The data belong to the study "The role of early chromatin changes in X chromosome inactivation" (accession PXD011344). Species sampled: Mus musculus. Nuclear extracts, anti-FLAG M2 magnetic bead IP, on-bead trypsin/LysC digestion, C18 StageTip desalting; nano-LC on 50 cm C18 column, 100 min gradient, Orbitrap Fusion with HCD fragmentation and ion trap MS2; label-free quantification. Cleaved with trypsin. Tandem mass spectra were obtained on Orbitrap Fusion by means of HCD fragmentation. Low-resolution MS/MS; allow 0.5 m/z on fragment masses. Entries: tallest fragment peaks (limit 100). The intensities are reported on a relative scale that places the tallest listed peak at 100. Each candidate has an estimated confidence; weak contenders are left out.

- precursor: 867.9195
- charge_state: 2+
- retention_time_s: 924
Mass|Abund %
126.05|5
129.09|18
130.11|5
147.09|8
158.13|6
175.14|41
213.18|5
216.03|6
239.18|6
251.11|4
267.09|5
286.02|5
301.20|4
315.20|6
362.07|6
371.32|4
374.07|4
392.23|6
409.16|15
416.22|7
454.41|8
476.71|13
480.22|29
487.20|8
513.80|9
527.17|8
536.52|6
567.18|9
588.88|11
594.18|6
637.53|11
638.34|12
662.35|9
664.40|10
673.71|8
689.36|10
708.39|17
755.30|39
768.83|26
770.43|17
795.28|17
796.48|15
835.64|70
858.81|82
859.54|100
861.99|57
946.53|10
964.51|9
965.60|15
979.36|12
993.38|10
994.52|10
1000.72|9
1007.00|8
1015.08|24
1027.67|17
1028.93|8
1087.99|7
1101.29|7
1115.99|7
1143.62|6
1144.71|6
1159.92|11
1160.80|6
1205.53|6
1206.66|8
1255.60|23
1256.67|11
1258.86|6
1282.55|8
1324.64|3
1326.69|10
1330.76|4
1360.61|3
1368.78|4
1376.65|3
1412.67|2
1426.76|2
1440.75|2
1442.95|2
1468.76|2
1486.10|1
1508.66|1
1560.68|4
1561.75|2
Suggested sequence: FCVYTRQEVEAPHR - 90%
Elemental formula: C76H115N23O22S; Mass error: -3.6 ppm; Backbone bonds with an ion: 6 of 13; From protein: Protein Shroom2 (Shroom2, A2ALU4); Protein's organism: Mus musculus; Precursor neutral mass: 1733.824 Da
Ion assignments:
858.81,parent-H2O^2+
175.14,y1
480.22,y4
1255.60,b10
1027.67,b8
708.39,y6
770.43,b6
409.16,y3
965.60,y8
1256.67,b10 iso1
1326.69,b11
1205.53,y10-NH3
158.13,y1-NH3
392.23,y3-NH3
251.11,b2
1560.68,b13
1368.78,y11-NH3
1561.75,b13 iso1